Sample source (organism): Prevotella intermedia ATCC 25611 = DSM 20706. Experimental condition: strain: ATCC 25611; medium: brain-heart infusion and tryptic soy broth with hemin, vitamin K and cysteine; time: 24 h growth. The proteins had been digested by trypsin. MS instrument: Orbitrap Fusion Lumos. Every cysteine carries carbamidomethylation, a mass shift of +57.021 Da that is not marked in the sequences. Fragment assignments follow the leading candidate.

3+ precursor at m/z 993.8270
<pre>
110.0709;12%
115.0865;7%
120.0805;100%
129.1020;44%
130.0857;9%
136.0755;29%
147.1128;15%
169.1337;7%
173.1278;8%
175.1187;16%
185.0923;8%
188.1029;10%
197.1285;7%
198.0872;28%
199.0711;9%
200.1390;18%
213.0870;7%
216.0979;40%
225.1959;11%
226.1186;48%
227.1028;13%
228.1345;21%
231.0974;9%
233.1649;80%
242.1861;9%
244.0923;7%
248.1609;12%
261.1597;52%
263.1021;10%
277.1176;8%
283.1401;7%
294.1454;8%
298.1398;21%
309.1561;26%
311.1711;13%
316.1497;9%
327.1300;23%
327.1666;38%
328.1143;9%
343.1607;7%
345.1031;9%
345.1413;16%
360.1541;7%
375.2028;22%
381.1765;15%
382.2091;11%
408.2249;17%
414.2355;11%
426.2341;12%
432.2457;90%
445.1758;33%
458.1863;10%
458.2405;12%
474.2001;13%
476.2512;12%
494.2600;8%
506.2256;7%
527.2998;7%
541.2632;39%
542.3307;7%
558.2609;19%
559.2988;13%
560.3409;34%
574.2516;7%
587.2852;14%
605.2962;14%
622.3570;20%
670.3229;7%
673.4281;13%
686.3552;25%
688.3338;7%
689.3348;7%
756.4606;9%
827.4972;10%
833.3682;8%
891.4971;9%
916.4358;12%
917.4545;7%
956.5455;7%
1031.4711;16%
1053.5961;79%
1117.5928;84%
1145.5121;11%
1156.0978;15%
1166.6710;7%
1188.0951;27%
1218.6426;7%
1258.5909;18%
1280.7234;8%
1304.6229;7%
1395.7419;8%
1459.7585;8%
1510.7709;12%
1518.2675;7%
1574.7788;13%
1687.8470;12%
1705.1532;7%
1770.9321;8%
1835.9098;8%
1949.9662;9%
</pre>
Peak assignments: y(1) +K (147.1128) | y(2) +T (248.1609) | y(4) +PS (432.2457) | y(5) +K (560.3409) | y(6) +I (673.4281) | y(8) +AM[Oxidation] (891.4971) | y(10) +PE (1117.5928) | y(10)++ (559.2988) | y(13) +DNL (1459.7585) | y(14) +D (1574.7788) | y(15) +L (1687.8470) | y(17) +DF (1949.9662) | y(21)++ (1188.0951) | b(2) +FL (261.1597) | b(3) +N (375.2028) | b(4) +T (476.2512) | b(5) +E (605.2962) | y(1)-H2O (129.1020) | y(1)-NH3 (130.0857) | y(4)-H2O (414.2355) | y(5)-H2O (542.3307) | y(7)-CH4SO (756.4606) | y(8)-CH4SO (827.4972) | y(9)-CH4SO (956.5455) | y(10)-CH4SO (1053.5961) | y(10)-CH4SO++ (527.2998) | y(12)-CH4SO (1280.7234) | y(13)-CH4SO (1395.7419) | y(14)-CH4SO (1510.7709) | y(16)-CH4SO (1770.9321) | y(21)-CH4SO++ (1156.0978) | b(4)-H2O (458.2405) | b(5)-H2O (587.2852) | a(2) (233.1649) | int PEA (298.1398) | int PQT-H2O (309.1561) | int TVD (316.1497) | int NTE-H2O (327.1300) | int PQT (327.1666) | int DNL (343.1607) | int DDN (345.1031) | int NTE (345.1413) | int PQTV (426.2341) | int PEAM[Oxidation] (445.1758) | int LDDN (458.1863) | int PQTVD (541.2632) | int PEAM[Oxidation]I (558.2609) | int PEAM[Oxidation]IK (686.3552) | int PQTVDF (688.3338) | immonium F (120.0805)
Match: FLNTEPQTVDFLDDNLPEAM[Oxidation]IKPSTK [confident]
Elemental formula: C132H207N31O45S; Theoretical neutral mass: 2978.4583 Da; Mass error: +0.3 ppm; Matched intensity: 66%; Backbone bonds with an ion: 15 of 25; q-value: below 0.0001; Neutral mass: 2978.459 Da